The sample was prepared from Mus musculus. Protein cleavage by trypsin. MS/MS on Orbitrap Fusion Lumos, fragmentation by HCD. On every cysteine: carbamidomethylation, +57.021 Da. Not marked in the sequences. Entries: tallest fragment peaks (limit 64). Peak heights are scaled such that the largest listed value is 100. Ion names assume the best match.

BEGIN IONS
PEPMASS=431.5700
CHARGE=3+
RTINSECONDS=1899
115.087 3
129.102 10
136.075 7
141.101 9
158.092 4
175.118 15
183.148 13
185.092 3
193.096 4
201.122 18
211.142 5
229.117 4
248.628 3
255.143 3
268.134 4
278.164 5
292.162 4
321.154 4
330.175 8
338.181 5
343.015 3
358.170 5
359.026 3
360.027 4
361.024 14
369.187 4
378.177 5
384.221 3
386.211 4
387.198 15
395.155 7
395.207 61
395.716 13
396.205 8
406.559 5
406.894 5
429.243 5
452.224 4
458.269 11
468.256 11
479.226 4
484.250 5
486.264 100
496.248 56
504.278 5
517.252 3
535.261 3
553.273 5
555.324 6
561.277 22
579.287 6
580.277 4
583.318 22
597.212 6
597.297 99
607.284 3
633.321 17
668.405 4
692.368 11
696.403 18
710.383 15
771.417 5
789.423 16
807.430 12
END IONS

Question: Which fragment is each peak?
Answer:
175.118: y1
338.181: y2
395.207: y3
496.248: y4
248.628: y4^2
597.297: y5
710.383: y6
807.430: y7
330.175: b2
387.198: b3
486.264: b4
583.318: b5
292.162: b5^2
696.403: b6
158.092: y1-17
321.154: y2-17
378.177: y3-17
479.226: y4-17
579.287: y5-18
580.277: y5-17
692.368: y6-18
789.423: y7-18
369.187: b3-18
468.256: b4-18
458.269: a4
555.324: a5
668.405: a6
183.148: PL-28 internal
211.142: PL internal
633.321: PLTTGY internal
136.075: Y immonium

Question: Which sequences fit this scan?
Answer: K[+114.0429]SGVPLTTGYR
P(correct): 99%

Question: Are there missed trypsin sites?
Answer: No missed cleavages.